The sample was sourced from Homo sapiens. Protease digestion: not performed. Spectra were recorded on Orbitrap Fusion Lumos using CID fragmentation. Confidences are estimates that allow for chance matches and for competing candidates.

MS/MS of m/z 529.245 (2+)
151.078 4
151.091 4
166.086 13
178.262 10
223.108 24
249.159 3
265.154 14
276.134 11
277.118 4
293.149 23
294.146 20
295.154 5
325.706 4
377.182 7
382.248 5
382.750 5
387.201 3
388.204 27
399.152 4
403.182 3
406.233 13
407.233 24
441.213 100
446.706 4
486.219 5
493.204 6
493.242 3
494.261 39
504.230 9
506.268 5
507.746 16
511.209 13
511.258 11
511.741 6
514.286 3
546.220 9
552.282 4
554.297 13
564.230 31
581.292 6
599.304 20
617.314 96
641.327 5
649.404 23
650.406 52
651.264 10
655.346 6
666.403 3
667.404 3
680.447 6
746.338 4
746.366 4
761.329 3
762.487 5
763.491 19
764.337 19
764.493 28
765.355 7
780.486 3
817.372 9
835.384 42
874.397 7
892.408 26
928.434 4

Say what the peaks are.
166.09 y1 +F
223.11 y2 +G
294.15 y3 +A
407.23 y4 +L
494.26 y5 +S
641.33 y6 +F
928.43 y9 +EGT
564.23 b5
651.26 b6 +S
764.34 b7 +L
835.38 b8 +A
892.41 b9 +G
276.13 y3-18
399.15 b4-18
546.22 b5-18
746.34 b7-18
817.37 b8-18
874.40 b9-18

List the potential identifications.
EEGTFSLAGF (prob. 0.99)
Looks chimeric with: AETTTLFQF, 2+, precursor 529.26. Ions: b4 403.18, y3 441.21, b5 504.23, y4 554.30, b6 617.31, y5 655.35